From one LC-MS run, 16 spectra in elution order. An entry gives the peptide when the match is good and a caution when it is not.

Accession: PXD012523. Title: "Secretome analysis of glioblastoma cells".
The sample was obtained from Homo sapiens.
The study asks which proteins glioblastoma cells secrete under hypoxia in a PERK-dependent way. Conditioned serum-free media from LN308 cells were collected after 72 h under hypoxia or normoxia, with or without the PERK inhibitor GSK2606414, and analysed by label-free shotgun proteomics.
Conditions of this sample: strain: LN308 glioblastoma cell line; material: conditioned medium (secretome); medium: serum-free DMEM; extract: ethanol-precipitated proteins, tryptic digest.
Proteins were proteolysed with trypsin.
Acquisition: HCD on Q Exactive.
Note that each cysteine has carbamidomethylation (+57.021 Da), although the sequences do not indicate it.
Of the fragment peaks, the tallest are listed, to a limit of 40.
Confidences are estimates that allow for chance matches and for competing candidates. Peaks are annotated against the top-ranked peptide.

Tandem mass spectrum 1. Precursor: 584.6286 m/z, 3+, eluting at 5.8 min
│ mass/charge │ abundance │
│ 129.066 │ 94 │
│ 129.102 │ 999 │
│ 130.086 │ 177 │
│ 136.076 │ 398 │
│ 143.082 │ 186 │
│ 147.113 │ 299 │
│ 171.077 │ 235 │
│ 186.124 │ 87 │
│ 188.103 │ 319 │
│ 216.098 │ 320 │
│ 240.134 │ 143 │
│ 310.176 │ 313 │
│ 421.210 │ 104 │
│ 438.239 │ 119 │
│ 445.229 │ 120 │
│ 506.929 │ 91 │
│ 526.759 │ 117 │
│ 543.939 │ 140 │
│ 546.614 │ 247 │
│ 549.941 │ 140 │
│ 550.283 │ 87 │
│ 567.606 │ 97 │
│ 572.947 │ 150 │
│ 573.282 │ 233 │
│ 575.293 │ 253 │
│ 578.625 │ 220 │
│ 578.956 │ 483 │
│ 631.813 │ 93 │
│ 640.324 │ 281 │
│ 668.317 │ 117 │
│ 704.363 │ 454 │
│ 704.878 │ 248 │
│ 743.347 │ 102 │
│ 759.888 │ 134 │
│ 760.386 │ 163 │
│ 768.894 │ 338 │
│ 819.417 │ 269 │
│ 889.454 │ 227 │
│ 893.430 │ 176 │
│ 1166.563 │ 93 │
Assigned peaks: y1+ (147.113), y2+ (310.176), y3+ (438.239), y4+ (575.293), y7+ (889.454), y7++ (445.229), y8++ (526.759), y9+ (1166.563), y10++ (640.324), y12++ (768.894), y13++ (819.417), y13+++ (546.614), b2+ (216.098), y1-H2O+ (129.102), y1-NH3+ (130.086), y3-NH3+ (421.210), y10-NH3++ (631.813), y12-H2O++ (759.888), y12-NH3++ (760.386), a2+ (188.103), prec-H2O+++ (578.625), prec-NH3+++ (578.956), internal GK (186.124), Y immonium (136.076)
Leading candidate: NTEKLNYGKEHQYK
Estimated confidence: almost certain, 99%
Backbone bonds with an ion: 10 of 13; Measured neutral mass: 1750.864 Da

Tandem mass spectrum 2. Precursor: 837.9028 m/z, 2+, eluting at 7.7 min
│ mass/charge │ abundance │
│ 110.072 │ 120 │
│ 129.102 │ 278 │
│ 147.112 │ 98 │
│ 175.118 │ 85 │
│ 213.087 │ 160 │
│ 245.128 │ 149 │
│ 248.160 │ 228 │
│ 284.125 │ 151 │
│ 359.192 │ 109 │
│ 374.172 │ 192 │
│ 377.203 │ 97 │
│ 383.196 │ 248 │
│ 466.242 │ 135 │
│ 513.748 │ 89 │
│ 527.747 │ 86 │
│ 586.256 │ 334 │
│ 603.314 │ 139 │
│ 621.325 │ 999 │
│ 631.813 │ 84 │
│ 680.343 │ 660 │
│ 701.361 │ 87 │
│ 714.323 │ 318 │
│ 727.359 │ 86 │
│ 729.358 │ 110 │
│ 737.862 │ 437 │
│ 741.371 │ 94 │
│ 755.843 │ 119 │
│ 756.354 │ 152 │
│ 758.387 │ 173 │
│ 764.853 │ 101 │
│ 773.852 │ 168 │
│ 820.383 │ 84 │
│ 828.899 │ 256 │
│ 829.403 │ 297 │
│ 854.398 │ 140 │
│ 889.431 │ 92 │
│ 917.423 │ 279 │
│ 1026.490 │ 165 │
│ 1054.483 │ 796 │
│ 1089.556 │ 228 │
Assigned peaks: none
Leading candidate: unknown
Measured neutral mass: 1673.791 Da

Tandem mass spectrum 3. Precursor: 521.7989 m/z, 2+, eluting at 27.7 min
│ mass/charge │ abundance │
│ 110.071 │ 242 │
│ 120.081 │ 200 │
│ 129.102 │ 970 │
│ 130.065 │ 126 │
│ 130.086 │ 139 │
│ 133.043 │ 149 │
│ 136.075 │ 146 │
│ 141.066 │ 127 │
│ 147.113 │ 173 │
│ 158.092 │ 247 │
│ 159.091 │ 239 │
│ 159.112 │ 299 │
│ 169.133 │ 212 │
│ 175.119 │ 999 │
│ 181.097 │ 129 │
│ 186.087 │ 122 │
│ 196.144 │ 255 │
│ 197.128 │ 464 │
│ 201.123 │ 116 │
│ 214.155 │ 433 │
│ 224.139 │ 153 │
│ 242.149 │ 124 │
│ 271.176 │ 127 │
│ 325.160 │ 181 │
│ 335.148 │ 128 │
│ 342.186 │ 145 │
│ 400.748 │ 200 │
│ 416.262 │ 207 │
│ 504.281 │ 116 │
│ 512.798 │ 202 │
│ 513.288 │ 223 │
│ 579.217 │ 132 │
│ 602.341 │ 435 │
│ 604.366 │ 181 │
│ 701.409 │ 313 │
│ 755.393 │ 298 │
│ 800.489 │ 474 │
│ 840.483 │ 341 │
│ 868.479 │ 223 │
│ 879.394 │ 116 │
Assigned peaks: y1+ (175.119), y4+ (416.262), y5+ (602.341), y6+ (701.409), b2+ (186.087), b3+ (342.186), b7+ (755.393), b8+ (868.479), y2-NH3+ (271.176), y7-NH3+ (840.483), b3-NH3+ (325.160), a2+ (158.092), prec-H2O++ (512.798), prec-NH3++ (513.288), internal GAL (242.149), W immonium (159.091)
Leading candidate: ANRVWGALR
Estimated confidence: almost certain, 99%
Backbone bonds with an ion: 6 of 8; Measured neutral mass: 1041.583 Da

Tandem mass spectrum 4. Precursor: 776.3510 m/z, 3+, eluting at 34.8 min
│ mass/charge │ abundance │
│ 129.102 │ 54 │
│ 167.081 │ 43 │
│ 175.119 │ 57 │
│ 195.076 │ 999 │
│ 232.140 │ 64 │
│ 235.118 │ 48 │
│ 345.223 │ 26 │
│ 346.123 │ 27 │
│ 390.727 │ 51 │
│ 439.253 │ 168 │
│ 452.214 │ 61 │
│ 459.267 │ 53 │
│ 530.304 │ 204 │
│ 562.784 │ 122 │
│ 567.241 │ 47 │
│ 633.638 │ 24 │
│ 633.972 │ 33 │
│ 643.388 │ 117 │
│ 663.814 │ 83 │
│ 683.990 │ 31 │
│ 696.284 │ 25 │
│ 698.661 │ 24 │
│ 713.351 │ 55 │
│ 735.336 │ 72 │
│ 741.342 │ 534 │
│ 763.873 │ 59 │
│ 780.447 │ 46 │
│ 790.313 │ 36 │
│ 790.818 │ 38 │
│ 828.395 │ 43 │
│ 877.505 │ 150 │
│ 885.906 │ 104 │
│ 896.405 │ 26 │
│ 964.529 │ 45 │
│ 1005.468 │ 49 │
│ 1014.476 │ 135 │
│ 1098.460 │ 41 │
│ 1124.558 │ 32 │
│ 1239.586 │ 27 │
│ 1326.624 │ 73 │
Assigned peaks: none
Leading candidate: unassigned
Measured neutral mass: 2326.031 Da

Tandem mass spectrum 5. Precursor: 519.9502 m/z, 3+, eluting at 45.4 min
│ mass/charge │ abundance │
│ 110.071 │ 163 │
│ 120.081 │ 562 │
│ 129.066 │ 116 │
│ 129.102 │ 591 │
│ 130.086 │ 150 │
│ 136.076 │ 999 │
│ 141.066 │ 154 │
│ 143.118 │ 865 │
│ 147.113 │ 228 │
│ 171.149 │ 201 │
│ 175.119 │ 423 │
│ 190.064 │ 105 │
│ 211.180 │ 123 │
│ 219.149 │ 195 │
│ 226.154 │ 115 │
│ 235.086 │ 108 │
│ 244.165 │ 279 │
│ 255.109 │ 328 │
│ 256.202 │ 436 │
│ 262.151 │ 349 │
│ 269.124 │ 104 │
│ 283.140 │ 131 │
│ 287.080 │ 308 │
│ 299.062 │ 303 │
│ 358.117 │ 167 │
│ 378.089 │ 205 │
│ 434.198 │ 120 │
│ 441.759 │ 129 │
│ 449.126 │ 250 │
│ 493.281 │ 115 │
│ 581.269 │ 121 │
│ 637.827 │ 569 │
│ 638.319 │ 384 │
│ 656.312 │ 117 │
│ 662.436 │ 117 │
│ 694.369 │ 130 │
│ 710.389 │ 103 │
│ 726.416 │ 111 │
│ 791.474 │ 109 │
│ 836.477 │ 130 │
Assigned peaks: none
Leading candidate: unknown
Measured neutral mass: 1556.829 Da

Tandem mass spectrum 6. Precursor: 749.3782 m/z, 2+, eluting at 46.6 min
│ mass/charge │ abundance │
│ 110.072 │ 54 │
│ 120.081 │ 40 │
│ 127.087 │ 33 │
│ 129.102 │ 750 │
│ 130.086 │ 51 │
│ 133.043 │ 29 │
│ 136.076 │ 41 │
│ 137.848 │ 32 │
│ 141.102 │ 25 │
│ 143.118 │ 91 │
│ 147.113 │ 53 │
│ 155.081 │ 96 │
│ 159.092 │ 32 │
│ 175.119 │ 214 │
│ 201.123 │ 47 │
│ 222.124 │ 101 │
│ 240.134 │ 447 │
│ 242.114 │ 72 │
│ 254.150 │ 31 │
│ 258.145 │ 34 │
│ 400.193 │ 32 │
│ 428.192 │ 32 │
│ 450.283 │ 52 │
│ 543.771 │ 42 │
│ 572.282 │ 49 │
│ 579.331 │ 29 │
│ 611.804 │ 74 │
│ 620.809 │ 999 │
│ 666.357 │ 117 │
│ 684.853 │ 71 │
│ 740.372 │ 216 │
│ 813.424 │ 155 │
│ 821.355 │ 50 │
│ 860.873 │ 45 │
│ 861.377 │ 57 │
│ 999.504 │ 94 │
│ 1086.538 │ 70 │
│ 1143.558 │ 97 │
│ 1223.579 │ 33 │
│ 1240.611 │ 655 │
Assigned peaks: y1+ (175.119), y3+ (450.283), y4+ (579.331), y5+ (666.357), y6+ (813.424), y7+ (999.504), y8+ (1086.538), y8++ (543.771), y9+ (1143.558), y9++ (572.282), y10+ (1240.611), y10++ (620.809), y11++ (684.853), b2+ (258.145), y10-NH3+ (1223.579), y10-H2O++ (611.804), b2-H2O+ (240.134), prec-H2O++ (740.372), internal PG-CO (127.087), internal PG (155.081), internal PGS (242.114), internal PGSW (428.192), F immonium (120.081), W immonium (159.092)
Leading candidate: EKPGSWFSEFKR
Estimated confidence: almost certain, 99%
Backbone bonds with an ion: 10 of 11; Measured neutral mass: 1496.742 Da

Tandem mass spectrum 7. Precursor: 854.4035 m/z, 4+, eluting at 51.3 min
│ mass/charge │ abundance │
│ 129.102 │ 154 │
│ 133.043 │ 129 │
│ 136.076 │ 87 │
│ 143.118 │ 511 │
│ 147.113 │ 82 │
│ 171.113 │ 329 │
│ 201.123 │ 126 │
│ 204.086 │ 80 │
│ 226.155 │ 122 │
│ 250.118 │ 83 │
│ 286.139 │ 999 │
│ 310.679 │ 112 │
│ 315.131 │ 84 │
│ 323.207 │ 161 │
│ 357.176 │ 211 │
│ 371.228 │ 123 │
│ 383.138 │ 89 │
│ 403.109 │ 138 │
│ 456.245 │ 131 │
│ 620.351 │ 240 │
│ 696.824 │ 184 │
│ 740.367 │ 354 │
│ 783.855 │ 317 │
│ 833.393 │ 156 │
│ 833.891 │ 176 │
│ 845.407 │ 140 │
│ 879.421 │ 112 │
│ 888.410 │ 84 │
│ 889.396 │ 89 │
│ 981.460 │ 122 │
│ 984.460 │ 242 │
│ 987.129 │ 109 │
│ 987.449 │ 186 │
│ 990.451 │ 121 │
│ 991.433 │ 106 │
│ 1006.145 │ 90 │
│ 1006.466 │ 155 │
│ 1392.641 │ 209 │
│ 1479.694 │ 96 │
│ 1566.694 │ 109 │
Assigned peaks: none
Leading candidate: not identified
Measured neutral mass: 3413.585 Da

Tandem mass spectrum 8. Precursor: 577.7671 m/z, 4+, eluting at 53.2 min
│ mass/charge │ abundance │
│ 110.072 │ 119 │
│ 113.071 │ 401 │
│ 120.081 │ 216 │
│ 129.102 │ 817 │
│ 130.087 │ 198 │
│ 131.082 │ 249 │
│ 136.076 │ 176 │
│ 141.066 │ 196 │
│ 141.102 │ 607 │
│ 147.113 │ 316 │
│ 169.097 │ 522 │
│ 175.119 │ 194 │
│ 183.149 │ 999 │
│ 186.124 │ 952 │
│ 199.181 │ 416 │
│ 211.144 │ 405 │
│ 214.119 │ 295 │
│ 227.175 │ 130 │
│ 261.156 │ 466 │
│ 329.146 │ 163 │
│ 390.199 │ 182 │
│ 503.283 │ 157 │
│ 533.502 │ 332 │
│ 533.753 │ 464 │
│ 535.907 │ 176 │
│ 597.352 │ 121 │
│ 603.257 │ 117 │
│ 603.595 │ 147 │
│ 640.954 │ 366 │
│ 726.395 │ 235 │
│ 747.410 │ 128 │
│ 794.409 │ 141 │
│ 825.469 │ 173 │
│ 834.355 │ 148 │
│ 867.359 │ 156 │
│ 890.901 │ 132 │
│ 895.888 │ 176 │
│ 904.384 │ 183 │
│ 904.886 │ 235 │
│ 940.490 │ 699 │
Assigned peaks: none
Leading candidate: no peptide assigned
Measured neutral mass: 2307.039 Da

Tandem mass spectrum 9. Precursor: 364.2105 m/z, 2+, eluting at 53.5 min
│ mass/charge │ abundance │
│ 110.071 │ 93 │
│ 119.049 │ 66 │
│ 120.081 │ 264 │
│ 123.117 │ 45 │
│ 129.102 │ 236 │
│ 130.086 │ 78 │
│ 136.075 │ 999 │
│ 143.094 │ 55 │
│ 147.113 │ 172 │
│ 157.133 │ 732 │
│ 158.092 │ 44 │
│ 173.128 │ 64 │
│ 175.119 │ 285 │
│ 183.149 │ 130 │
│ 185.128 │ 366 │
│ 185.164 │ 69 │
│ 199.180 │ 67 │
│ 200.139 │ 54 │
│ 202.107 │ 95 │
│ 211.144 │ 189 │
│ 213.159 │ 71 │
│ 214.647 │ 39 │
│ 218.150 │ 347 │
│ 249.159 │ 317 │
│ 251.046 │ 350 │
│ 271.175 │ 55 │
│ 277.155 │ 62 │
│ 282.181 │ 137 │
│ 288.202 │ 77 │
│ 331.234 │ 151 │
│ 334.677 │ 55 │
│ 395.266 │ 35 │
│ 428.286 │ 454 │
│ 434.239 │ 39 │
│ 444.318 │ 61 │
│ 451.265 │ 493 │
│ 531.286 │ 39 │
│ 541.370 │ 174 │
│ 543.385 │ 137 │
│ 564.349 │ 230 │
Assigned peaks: none
Leading candidate: none found
Measured neutral mass: 726.406 Da

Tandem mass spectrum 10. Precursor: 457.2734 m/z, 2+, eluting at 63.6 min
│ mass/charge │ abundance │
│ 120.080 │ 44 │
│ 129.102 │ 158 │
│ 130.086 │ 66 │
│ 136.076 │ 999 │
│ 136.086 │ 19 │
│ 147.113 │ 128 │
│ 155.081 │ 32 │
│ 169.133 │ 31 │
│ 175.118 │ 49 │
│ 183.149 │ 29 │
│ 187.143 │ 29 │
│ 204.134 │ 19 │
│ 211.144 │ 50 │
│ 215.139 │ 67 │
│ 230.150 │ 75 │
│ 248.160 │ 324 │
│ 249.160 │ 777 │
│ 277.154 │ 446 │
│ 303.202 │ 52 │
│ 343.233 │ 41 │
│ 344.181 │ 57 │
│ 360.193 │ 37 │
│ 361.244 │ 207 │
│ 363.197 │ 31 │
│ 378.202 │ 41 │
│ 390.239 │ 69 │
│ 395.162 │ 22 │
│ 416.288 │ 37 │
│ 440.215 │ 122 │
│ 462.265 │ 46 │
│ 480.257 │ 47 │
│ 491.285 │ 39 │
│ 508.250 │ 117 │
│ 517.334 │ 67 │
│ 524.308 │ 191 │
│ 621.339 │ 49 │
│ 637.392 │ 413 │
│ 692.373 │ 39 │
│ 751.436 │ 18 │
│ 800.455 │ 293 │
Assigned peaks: y1+ (147.113), y2+ (248.160), y3+ (361.244), y4+ (524.308), y5+ (637.392), y6+ (800.455), b2+ (277.154), b3+ (390.239), y1-H2O+ (129.102), y1-NH3+ (130.086), y2-H2O+ (230.150), y3-H2O+ (343.233), a2+ (249.160), internal LT-CO (187.143), internal LT (215.139), internal YLT-H2O (360.193), internal YLT (378.202), internal YLY (440.215), internal LYLT (491.285), Y immonium (136.076)
Leading candidate: IYLYLTK
Estimated confidence: highly likely, 95%
Backbone bonds with an ion: 6 of 6; Measured neutral mass: 912.532 Da

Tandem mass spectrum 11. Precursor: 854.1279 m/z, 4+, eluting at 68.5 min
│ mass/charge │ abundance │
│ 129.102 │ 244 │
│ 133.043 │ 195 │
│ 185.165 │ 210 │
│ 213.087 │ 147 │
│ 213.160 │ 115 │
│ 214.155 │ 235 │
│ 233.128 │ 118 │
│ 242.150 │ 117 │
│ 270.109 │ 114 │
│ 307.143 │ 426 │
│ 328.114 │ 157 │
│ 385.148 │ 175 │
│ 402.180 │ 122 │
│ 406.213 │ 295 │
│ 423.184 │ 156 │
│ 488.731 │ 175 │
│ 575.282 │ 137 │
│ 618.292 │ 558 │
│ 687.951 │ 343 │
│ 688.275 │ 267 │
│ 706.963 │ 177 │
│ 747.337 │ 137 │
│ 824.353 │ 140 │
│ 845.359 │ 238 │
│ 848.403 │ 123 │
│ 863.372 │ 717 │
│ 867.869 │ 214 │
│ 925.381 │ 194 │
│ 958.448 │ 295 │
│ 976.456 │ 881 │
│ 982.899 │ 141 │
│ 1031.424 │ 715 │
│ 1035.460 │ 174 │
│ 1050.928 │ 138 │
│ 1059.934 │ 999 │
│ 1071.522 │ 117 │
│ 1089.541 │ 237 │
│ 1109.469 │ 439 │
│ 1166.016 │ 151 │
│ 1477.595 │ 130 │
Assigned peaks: none
Leading candidate: not identified
Measured neutral mass: 3412.482 Da

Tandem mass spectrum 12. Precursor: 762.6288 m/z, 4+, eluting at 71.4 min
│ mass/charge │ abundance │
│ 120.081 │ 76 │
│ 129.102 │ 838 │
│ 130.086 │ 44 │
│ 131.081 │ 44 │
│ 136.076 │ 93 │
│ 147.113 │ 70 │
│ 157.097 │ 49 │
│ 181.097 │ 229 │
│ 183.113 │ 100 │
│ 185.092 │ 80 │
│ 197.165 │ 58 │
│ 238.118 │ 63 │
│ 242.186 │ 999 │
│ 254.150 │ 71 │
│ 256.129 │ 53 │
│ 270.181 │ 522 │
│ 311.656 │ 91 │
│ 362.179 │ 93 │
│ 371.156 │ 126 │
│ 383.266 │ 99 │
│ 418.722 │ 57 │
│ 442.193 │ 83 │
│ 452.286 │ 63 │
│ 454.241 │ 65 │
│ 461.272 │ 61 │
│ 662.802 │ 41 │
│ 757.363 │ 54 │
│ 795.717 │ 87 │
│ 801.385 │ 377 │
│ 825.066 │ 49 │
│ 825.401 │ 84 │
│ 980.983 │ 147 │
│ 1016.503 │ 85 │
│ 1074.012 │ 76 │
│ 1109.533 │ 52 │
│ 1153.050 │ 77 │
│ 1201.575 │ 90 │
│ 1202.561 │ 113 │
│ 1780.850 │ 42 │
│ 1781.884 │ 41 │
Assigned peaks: none
Leading candidate: unidentified
Measured neutral mass: 3046.486 Da

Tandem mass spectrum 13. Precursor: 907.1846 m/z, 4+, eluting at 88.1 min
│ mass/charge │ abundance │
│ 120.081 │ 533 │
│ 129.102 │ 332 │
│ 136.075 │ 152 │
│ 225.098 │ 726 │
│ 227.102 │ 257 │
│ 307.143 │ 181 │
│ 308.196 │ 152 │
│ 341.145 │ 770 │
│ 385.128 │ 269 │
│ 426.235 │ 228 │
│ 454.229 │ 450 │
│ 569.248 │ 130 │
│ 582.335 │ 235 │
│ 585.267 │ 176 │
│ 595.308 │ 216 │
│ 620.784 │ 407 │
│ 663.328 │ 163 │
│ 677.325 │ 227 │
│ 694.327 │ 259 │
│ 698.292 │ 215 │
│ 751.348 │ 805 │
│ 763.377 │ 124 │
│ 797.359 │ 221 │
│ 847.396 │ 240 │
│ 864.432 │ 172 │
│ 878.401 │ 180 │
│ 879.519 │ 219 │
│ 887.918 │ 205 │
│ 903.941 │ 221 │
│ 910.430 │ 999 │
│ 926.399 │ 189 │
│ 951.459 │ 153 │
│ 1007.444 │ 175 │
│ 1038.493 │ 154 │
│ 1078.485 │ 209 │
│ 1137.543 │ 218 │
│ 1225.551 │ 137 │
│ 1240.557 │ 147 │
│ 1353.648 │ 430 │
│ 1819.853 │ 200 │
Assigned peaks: none
Leading candidate: none found
Measured neutral mass: 3624.709 Da

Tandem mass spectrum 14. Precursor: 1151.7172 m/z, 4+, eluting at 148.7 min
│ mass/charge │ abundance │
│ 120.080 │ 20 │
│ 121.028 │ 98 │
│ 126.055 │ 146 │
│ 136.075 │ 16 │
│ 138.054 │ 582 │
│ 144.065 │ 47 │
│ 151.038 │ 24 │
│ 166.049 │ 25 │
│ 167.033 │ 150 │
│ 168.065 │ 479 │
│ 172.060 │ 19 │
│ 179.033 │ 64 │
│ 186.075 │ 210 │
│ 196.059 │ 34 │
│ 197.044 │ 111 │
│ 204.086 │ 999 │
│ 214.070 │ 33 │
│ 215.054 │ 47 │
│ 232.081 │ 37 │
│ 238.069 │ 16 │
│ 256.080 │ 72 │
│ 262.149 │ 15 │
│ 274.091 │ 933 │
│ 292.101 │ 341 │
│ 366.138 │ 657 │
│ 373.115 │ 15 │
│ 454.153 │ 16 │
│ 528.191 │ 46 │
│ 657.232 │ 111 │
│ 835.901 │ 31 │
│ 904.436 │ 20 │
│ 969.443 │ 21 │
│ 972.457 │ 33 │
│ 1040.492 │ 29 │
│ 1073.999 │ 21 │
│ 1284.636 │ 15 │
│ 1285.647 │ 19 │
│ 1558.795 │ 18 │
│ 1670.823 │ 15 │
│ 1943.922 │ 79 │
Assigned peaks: none
Leading candidate: unidentified
Measured neutral mass: 4602.840 Da

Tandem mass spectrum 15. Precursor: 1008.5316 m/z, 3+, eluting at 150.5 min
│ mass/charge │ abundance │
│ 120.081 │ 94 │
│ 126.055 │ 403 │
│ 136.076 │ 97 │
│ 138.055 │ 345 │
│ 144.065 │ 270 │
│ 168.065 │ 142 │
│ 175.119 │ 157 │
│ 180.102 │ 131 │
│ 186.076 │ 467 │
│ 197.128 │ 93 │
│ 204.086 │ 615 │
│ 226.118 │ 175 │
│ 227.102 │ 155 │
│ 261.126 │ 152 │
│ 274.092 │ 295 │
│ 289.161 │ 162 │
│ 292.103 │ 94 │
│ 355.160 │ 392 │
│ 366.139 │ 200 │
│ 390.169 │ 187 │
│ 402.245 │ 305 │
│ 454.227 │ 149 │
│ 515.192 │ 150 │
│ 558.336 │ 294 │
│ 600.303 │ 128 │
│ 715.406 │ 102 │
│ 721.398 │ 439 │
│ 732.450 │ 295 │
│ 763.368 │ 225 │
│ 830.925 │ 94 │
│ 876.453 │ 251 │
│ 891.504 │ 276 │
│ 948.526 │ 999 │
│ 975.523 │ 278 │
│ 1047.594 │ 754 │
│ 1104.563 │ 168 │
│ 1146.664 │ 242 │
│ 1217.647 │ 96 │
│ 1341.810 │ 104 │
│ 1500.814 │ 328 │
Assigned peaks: none
Leading candidate: unknown
Measured neutral mass: 3022.573 Da

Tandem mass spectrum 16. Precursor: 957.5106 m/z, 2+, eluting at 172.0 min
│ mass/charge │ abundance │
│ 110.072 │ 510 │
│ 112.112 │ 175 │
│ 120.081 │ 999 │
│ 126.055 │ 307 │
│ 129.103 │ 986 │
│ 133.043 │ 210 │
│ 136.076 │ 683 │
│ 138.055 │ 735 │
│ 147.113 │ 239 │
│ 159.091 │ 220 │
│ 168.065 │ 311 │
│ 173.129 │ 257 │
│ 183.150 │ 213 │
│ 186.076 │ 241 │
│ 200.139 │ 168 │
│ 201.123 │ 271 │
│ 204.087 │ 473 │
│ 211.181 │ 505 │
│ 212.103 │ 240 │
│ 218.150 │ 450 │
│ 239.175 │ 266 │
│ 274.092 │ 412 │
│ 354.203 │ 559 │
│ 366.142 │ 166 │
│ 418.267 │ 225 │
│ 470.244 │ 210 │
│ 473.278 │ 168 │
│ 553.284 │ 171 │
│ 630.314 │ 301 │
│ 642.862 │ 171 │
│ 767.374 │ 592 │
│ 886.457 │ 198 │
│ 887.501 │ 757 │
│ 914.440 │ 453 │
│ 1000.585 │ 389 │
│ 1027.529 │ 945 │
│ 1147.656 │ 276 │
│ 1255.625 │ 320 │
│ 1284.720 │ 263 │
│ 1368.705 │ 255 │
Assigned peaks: none
Leading candidate: no reliable match
Measured neutral mass: 1913.007 Da